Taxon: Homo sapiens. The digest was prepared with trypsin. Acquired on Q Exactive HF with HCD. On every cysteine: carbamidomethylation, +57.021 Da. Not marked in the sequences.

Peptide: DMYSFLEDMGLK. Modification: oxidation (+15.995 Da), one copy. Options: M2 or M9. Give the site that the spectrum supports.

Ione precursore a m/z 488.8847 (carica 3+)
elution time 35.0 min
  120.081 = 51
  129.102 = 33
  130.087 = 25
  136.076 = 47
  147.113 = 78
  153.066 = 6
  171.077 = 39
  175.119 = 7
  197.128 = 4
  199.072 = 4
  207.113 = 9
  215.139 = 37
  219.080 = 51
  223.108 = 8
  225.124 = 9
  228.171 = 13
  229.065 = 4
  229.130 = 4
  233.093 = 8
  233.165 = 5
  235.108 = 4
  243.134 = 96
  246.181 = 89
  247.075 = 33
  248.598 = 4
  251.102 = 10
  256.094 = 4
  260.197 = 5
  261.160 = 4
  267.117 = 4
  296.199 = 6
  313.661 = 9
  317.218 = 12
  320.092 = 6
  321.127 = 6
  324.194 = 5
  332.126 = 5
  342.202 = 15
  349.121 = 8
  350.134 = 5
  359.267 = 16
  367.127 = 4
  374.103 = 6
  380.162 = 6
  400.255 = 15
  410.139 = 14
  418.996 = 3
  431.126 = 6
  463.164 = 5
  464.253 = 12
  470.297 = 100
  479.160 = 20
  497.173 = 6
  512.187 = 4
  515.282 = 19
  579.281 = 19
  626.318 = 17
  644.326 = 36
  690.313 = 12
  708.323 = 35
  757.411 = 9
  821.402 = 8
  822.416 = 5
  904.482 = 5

The assignment to M9 agrees with b2 at 247.075, y5 at 579.281 and y6 at 708.323, while the assignment to M2 does not. M9 is the site: DMYSFLEDM[Oxidation]GLK.

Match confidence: 99%
Assigned peaks:
ion	m/z
y1	147.11
y2	260.20
y3	317.22
y4	464.25
y5	579.28
y6	708.32
y7	821.40
b2	247.08
b3	410.14
b4	497.17
y1-H2O	129.10
y1-NH3	130.09
y4-CH4SO	400.26
y5-CH4SO	515.28
y6-CH4SO	644.33
y6-H2O	690.31
y7-CH4SO	757.41
y8-CH4SO	904.48
b2-H2O	229.07
b4-H2O	479.16
a2	219.08
int DM[Oxidation]G	320.09
Imm-F	120.08
Imm-Y	136.08